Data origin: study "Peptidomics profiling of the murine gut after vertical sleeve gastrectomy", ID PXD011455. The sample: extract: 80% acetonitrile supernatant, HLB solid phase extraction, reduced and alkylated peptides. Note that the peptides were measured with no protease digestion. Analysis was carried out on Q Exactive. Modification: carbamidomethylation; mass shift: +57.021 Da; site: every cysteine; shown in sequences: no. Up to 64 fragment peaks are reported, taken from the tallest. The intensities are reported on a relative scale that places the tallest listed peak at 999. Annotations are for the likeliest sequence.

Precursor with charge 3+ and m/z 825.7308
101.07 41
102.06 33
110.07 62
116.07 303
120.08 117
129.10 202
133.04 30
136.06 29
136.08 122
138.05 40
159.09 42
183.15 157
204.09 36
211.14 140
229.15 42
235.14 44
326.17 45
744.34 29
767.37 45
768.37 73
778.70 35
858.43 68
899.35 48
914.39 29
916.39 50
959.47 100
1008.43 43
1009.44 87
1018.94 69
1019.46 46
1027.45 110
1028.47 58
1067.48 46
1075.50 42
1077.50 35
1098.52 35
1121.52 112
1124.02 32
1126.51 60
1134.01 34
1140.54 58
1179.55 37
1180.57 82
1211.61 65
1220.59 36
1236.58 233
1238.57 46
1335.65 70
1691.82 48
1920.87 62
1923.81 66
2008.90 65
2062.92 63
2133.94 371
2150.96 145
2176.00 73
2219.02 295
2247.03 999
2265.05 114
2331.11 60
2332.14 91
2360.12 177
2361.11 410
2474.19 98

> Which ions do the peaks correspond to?
y1 +P at 116.07 | y2 +L at 229.15 | y7 at 858.43 | y8 +T at 959.47 | y10 +GY at 1179.55 | y11 +G at 1236.58 | y12 +V at 1335.65 | y20 at 2265.05 | b2 +LP at 211.14 | b8 at 899.35 | b9 +K at 1027.45 | b10 +I at 1140.54 | b19 at 2176.00 | b20 +A at 2247.03 | b20(2+) at 1124.02 | b21 +L at 2360.12 | b21(2+) at 1180.57 | y19-H2O at 2133.94 | y19-H2O(2+) at 1067.48 | b9-H2O at 1009.44 | a2 at 183.15 | internal PLD at 326.17 | imm. Q at 101.07 | imm. C(cam) at 133.04 | imm. Y at 136.08

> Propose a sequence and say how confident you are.
* LPLDDDDDKIVGGYTCQRNALP (confidence 0.98)

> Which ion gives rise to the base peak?
You are looking at b20 at m/z 2247.03, which corresponds to the first 20 residues (LPLDDDDDKIVGGYTCQRNA), charge 1+.